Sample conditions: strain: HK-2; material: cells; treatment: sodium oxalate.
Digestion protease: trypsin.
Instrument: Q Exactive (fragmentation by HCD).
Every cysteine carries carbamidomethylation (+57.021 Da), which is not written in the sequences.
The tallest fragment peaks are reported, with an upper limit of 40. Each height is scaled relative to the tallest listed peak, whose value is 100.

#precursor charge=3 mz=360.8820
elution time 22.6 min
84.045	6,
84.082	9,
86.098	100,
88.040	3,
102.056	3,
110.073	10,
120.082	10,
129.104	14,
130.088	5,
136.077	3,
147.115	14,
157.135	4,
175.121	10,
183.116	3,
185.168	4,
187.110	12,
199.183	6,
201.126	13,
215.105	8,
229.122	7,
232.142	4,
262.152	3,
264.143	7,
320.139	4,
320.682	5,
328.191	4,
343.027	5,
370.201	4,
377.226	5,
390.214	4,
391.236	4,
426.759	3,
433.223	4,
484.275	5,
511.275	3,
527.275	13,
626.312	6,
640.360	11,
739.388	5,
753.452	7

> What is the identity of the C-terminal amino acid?
Arginine [R].

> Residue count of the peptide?
Residue count: 9.

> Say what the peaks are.
y1 (175.121); y2 (262.152); y3 (390.214); y4 (527.275); y4(2+) (264.143); y5 (640.360); y5(2+) (320.682); y6 (753.452); y6(2+) (377.226); y7(2+) (426.759); y8(2+) (484.275); b2 (229.122); b3 (328.191); a2 (201.126); int(DV-CO) (187.110); int(DV) (215.105); Q-NH3 immonium (84.045); L/I immonium (86.098); D immonium (88.040); H immonium (110.073)

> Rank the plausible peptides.
IDVLLHQSR (prob. 0.99)

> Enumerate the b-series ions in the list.
b2 and b3.